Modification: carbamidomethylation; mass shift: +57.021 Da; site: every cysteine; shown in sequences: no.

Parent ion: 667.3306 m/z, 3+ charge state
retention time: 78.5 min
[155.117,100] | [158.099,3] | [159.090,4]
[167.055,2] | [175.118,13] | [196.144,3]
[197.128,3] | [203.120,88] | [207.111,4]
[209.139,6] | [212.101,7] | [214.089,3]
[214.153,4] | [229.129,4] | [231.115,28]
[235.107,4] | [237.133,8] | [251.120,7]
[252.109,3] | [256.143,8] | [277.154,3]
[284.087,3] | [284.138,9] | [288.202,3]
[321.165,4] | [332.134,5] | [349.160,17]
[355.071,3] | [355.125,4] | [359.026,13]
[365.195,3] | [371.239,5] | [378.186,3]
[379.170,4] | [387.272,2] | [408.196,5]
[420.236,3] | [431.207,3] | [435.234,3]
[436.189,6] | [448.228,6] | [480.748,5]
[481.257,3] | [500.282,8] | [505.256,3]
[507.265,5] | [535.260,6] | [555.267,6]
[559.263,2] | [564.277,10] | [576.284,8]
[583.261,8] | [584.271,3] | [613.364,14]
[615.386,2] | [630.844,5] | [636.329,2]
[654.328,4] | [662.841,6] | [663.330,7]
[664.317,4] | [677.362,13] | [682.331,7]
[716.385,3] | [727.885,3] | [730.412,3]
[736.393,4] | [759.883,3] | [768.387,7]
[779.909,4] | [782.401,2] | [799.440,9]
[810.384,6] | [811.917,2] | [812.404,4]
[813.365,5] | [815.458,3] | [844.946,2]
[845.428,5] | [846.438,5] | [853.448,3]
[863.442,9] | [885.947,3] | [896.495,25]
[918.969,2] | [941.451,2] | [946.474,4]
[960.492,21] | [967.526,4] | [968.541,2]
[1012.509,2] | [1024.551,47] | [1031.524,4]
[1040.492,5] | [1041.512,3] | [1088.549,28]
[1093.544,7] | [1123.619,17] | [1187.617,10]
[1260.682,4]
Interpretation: VMFSPNHVGAPWLEM(ox)IR (prob. 99%)
Calculated mass: 1998.9808 Da | Backbone bonds with an ion: 14 of 16 | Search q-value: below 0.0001 | Taxon: Nitrospira moscoviensis | Measured neutral mass: 1998.970 Da | Residues whose order the peaks leave open: V1-M2, P5-N6
Assignments:
imm. W 159.090
y1 175.118
a2 203.120
b2 231.115
y2 288.202
int. PNH 349.160
y3-CH4SO 371.239
b3 378.186
int. NHVG 408.196
y3 435.234
int. SPNH 436.189
int. PNHV 448.228
y7²⁺ 480.748
y4-CH4SO 500.282
y8-H2O²⁺ 507.265
y4 564.277
int. PNHVGA 576.284
y5-CH4SO 613.364
y11-CH4SO²⁺ 630.844
y11-NH3²⁺ 654.328
y11²⁺ 662.841
y5 677.362
y13-CH4SO²⁺ 736.393
y13-NH3²⁺ 759.883
y13²⁺ 768.387
y6-CH4SO 799.440
b7 813.365
y6-H2O 845.428
y6-H2O iso1 846.438
y6 863.442
y7-CH4SO 896.495
y7 960.492
y8-CH4SO 967.526
y9-CH4SO 1024.551
y8 1031.524
b10 1040.492
y9 1088.549
y10-CH4SO 1123.619
y10 1187.617
y11-CH4SO 1260.682

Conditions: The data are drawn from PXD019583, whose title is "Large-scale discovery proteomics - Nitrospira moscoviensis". Origin (species): Nitrospira moscoviensis. Sample conditions: run type: fraction series; strain: M-1; genome: NZ_CP011801.1; material: cells; medium: NOB mineral salts medium with nitrite; setting: membrane bioreactor, steady state; extract: soluble protein fraction, high pH reversed-phase fractionated; fraction: high pH fraction 8. The digesting enzyme was trypsin. The instrument used was Q Exactive.